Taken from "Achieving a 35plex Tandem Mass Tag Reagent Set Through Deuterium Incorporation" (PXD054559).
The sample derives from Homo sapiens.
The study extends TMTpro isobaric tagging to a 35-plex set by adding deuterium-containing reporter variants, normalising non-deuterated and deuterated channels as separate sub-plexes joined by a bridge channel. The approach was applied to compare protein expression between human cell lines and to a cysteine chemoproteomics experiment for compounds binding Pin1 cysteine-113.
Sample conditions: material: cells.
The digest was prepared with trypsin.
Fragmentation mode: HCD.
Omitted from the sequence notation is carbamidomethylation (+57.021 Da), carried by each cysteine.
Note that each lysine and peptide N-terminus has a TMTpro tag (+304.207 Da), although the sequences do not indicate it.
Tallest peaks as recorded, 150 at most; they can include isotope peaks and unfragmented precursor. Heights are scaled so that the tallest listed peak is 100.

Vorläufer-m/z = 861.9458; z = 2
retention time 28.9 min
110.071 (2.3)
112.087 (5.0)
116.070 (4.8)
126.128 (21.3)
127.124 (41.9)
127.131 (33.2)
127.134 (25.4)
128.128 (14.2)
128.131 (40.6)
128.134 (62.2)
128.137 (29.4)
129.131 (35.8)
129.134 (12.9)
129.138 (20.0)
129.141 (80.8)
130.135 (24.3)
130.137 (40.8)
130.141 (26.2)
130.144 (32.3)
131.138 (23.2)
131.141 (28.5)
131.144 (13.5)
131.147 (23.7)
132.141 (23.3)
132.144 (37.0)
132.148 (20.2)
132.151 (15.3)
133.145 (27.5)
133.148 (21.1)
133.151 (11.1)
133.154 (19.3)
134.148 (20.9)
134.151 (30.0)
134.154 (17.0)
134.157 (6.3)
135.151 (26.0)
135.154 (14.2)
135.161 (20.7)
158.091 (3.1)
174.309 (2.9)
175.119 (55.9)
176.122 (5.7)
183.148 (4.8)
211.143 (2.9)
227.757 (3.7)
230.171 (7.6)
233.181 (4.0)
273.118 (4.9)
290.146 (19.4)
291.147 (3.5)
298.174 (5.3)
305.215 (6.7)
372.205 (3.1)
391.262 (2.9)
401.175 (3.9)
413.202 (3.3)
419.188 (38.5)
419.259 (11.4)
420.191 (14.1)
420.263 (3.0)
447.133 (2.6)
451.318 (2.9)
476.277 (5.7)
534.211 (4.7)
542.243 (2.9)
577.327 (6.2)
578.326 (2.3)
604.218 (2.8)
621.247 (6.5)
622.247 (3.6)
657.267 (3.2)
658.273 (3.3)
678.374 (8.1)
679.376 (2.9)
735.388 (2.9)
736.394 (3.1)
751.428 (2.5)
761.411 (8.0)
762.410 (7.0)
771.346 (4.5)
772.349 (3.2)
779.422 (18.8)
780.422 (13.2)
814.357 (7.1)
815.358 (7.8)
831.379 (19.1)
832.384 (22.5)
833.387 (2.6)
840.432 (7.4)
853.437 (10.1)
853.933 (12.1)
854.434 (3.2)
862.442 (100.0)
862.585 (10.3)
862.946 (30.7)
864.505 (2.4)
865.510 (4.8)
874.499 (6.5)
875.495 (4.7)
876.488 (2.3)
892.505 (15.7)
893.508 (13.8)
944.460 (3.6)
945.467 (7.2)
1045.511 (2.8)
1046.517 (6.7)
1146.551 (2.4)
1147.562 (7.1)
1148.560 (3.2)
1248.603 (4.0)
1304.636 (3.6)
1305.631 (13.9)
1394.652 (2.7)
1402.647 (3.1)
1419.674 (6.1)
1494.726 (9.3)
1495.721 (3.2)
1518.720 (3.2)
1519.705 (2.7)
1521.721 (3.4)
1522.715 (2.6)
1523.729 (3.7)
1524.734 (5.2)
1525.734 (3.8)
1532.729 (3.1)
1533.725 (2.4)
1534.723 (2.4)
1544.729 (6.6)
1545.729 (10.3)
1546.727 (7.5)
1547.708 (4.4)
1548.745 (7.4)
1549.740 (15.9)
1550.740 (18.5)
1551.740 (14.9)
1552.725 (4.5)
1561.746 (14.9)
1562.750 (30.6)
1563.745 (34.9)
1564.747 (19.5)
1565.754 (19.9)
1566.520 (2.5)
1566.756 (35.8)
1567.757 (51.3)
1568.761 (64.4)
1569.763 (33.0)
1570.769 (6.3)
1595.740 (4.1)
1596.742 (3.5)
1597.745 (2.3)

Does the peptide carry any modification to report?
No.

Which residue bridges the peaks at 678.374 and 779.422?
The distance between the peaks is 101.048, which fits the residue mass of threonine (T), 101.048.

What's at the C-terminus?
Arginine (R).

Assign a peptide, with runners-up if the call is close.
NGTTTLPISDEDR
Estimated confidence: 99%

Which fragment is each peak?
112.087 immonium R-NH3, 126.128 reporter ion, 127.124 reporter ion, 127.131 reporter ion, 127.134 reporter ion, 128.128 reporter ion, 128.131 reporter ion, 128.134 reporter ion, 128.137 reporter ion, 129.131 reporter ion, 129.134 reporter ion, 129.138 reporter ion, 129.141 reporter ion, 130.135 reporter ion, 130.137 reporter ion, 130.141 reporter ion, 130.144 reporter ion, 131.138 reporter ion, 131.141 reporter ion, 131.144 reporter ion, 131.147 reporter ion, 132.141 reporter ion, 132.144 reporter ion, 132.148 reporter ion, 132.151 reporter ion, 133.145 reporter ion, 133.148 reporter ion, 133.151 reporter ion, 133.154 reporter ion, 134.148 reporter ion, 134.151 reporter ion, 134.154 reporter ion, 134.157 reporter ion, 135.151 reporter ion, 135.154 reporter ion, 135.161 reporter ion, 158.091 y1-NH3, 175.119 y1, 176.122 y1 iso1, 273.118 y2-NH3, 290.146 y2, 291.147 y2 iso1, 298.174 int PIS, 305.215 whole tag, 391.262 a1, 401.175 y3-H2O, 413.202 int PISD, 419.188 y3, 419.259 b1, 420.191 y3 iso1, 420.263 b1 iso1, 447.133 int SDED, 476.277 b2, 534.211 y4, 542.243 int PISDE, 577.327 b3, 578.326 b3 iso1, 604.218 y5-NH3, 621.247 y5, 622.247 y5 iso1, 657.267 int PISDED, 678.374 b4, 679.376 b4 iso1, 751.428 a5, 761.411 b5-H2O, 762.410 b5-H2O iso1, 779.422 b5, 780.422 b5 iso1, 814.357 y7-NH3, 831.379 y7, 853.437 precursor-NH3 2+, 853.933 precursor-NH3 2+ iso1, 854.434 precursor-NH3 2+ iso2, 864.505 a6, 874.499 b6-H2O, 875.495 b6-H2O iso1, 892.505 b6, 893.508 b6 iso1, 944.460 y8, 1045.511 y9, 1146.551 y10, 1304.636 y12, 1548.745 b12

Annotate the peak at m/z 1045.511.
Peak m/z 1045.511 -> y9: the last 9 residues (TLPISDEDR), charge 1+.

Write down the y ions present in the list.
y1, y2, y3, y4, y5, y7, y8, y9, y10 and y12.